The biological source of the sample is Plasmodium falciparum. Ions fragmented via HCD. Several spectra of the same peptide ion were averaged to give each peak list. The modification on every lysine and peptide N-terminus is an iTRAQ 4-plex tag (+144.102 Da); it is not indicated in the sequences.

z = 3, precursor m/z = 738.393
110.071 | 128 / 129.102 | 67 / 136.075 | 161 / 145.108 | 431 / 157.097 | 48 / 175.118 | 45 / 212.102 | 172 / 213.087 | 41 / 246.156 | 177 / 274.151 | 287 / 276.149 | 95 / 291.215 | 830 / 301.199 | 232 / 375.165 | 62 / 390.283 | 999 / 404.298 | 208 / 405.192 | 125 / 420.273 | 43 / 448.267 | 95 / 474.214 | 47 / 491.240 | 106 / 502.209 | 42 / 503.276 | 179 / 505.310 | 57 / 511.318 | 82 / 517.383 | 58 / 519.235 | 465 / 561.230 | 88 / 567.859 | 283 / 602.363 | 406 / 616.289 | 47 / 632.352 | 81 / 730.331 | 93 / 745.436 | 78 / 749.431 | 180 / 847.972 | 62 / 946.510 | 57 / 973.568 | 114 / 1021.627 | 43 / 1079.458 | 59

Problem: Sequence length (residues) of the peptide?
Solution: It contains 15 residues.

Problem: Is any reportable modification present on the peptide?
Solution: No.

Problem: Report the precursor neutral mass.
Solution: 2212.157 Da, where the mass equals 3 times (m/z − 1.00728).

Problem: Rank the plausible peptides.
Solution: EMNPNYADIKFPDVK - confident, 99%

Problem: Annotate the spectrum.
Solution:
- 136.075: imm. Y
- 145.108: cleaved tag
- 212.102: NP internal
- 213.087: PD internal
- 246.156: a1
- 274.151: b1
- 291.215: y1
- 375.165: PNY internal
- 390.283: y2
- 405.192: b2
- 420.273: KF internal
- 491.240: a3
- 502.209: b3-NH3
- 505.310: y3
- 511.318: y6++
- 519.235: b3
- 561.230: PNYAD internal
- 567.859: y7++
- 602.363: y4
- 616.289: b4
- 632.352: KFPD internal
- 730.331: b5
- 749.431: y5
- 847.972: y12++
- 1021.627: y6
- 1079.458: b8

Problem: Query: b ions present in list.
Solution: b1, b2, b3, b4, b5 and b8.

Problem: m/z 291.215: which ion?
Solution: m/z 291.215 is assigned as y1, that is, the last residue (K), charge 1+.

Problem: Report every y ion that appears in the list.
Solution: y1, y2, y3, y4, y5, y6, y7 and y12.